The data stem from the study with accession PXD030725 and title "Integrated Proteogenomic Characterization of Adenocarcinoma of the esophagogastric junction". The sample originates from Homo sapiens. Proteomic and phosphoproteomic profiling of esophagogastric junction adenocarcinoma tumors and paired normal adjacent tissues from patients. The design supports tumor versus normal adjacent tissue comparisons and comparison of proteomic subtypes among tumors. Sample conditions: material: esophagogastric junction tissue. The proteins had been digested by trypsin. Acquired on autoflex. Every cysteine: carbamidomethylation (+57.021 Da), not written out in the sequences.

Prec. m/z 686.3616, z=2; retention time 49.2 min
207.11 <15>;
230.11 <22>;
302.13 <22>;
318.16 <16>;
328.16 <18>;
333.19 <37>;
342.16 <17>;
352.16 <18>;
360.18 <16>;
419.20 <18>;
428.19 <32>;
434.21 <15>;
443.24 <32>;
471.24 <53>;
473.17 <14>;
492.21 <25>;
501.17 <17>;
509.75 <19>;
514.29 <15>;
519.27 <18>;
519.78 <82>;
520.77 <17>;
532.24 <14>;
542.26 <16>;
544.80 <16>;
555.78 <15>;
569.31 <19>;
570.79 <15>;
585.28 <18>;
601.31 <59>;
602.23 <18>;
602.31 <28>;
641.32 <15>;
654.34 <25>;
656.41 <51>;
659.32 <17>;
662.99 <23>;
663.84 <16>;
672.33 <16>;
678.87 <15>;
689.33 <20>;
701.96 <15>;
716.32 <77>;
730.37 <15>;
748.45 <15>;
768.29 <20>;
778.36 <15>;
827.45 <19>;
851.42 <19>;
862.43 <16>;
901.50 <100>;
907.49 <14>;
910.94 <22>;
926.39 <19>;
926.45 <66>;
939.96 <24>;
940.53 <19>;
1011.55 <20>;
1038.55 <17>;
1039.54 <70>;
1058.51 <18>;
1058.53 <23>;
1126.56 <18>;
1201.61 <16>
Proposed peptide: AVYHNMPLIWK
P(correct): 99%
Alternative assignments: -
Calculated monoisotopic mass: 1370.7169 Da
Error: -6.0 ppm
Intensity explained: 43%
From protein: Small ribosomal subunit protein mS27 (MRPS27, Q92552)
Location: 242-252
Order not fixed by the main ion series: A1-V2, P7-L8, W10-K11
Fragment matches: 901.50 is y7, 519.78 is y8^2+, 716.32 is b6, 1039.54 is b9, 926.45 is b8, 601.31 is y9^2+, 471.24 is b4, 656.41 is y5, 333.19 is y2, 443.24 is a4, 1011.55 is a9, 585.28 is b5, 1038.55 is y8, 1201.61 is y9